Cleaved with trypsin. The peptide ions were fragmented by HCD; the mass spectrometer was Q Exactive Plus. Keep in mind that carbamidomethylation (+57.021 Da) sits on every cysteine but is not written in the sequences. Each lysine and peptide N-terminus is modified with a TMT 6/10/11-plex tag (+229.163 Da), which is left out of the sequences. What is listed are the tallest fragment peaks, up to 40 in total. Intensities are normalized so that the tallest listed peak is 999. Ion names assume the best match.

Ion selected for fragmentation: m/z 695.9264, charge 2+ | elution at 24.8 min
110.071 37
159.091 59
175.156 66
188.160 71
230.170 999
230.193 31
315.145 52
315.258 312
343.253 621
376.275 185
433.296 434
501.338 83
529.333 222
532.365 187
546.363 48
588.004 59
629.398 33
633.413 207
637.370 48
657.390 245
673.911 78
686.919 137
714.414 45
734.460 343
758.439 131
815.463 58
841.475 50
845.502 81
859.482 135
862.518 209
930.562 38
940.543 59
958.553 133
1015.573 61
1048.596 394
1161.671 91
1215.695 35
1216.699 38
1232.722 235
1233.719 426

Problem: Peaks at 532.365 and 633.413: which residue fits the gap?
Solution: For a gap of 101.048, the match is threonine (T), with residue mass 101.048.

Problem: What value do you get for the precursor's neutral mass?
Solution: In daltons, 1389.838, from (m/z − 1.00728) × 2.

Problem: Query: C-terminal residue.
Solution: Lysine, symbol K.

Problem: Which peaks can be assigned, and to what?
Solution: {"imm. W": 159.091, "intact tag": 230.170, "internal WQ": 315.145, "a1": 315.258, "b1": 343.253, "y1": 376.275, "y2": 433.296, "a2": 501.338, "b2": 529.333, "y3": 532.365, "a3": 629.398, "y4": 633.413, "b3": 657.390, "parent-18^2+": 686.919, "y5": 734.460, "b4": 758.439, "b5-18": 841.475, "b5": 859.482, "y6": 862.518, "a6": 930.562, "b6-18": 940.543, "b6": 958.553, "b7": 1015.573, "y7": 1048.596}

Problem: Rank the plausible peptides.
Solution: LWQTTVGK
P(correct): 0.99